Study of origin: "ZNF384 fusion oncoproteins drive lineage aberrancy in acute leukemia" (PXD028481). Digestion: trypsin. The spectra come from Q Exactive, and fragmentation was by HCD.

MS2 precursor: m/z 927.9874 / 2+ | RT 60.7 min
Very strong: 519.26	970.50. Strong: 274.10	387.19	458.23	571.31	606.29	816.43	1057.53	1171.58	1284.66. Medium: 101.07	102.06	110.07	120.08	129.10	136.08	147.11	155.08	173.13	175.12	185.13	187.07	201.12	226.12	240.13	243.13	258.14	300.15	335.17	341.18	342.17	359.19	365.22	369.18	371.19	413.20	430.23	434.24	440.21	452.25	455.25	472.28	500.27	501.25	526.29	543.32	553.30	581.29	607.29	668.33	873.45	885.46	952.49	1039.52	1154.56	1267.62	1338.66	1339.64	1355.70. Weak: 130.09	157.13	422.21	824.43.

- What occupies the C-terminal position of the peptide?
  Lysine (K)

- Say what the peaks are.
  y1 (147.11), y3 (335.17), y4 (422.21), y5 (519.26), y6 (606.29), y8 (816.43), y9 (873.45), y10 (970.50), y11 (1057.53), y12 (1171.58), y13 (1284.66), y14 (1355.70), b2 (201.12), b3 (258.14), b4 (387.19), b5 (500.27), b6 (571.31), y1-18 (129.10), y1-17 (130.09), y5-18 (501.25), y10-18 (952.49), y11-18 (1039.52), y12-17 (1154.56), y14-17 (1338.66), b3-18 (240.13), b4-18 (369.18), b6-18 (553.30), a2 (173.13), a4 (359.19), a5 (472.28), a6 (543.32), internal-PG (155.08), internal-LA-28 (157.13), internal-LA (185.13), internal-GE (187.07), internal-EL (243.13), internal-SGE (274.10), internal-GEL (300.15), internal-PGPL (365.22), internal-GELA (371.19), internal-PGPLS (452.25), imm. E (102.06)

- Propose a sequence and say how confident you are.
  LSGELALNSPGPLSPSGMK
Probability: 99%
Lower-ranked matches: none

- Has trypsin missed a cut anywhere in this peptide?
  None present.

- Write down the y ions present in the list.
  y1, y3, y4, y5, y6, y8, y9, y10, y11, y12, y13 and y14.

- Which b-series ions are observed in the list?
  b2, b3, b4, b5 and b6.

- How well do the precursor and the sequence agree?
  Calc. m/z 927.9851, error +2.5 ppm.